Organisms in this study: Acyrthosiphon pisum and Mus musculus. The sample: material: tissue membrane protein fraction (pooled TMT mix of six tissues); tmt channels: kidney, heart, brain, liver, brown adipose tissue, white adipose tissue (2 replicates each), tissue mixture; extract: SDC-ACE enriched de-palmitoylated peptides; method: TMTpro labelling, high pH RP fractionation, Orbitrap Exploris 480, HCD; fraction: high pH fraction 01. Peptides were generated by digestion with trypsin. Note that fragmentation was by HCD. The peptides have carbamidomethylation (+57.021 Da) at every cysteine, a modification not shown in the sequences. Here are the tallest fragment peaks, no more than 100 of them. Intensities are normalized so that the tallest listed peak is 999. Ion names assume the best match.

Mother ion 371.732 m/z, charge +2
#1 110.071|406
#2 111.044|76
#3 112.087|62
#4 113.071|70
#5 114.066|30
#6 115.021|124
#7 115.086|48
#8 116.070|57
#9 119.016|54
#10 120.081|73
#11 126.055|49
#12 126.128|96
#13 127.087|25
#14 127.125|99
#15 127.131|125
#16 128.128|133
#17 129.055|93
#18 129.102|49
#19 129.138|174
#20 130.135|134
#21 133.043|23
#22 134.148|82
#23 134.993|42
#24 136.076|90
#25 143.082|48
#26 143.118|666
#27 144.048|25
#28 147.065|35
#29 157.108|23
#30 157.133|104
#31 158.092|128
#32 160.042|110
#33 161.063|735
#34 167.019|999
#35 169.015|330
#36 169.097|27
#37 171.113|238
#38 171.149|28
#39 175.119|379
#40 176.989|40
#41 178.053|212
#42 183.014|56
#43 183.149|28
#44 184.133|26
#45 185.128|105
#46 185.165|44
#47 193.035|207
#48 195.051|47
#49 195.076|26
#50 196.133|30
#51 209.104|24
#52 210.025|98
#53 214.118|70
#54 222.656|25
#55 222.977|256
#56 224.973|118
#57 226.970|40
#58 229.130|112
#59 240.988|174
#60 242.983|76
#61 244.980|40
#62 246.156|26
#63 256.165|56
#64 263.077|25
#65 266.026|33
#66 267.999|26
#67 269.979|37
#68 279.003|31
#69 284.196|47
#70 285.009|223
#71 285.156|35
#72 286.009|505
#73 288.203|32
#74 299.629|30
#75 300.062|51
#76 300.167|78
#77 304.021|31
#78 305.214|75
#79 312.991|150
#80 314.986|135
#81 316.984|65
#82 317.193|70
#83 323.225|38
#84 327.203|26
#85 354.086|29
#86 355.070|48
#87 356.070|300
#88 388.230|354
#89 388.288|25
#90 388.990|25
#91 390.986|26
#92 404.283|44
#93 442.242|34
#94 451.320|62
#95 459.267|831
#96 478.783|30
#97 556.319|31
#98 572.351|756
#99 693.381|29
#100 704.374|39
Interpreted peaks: 175.119 y(1), 246.156 y(2), 317.193 y(3), 388.230 y(4), 459.267 y(5), 572.351 y(6), 171.113 b(2), 284.196 b(3), 157.108 y(1)-H2O, 158.092 y(1)-NH3, 229.130 y(2)-NH3, 300.167 y(3)-NH3, 442.242 y(5)-NH3, 143.118 a(2), 214.118 int. AAA, 256.165 int. IAA, 285.156 int. AAAA, 327.203 int. IAAA, 112.087 Imm-R-NH3
Assignment: AVIAAAAR
Est. probability: 0.99
Modifications: none | Elemental formula: C32H59N11O9 | Monoisotopic mass: 741.4497 Da | Bonds covered: 6 of 7 | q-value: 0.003 | Protein match: Vang-like protein 2 (Vangl2, Q91ZD4) | Taxon: Mus musculus | Residues whose order the peaks leave open: A1-V2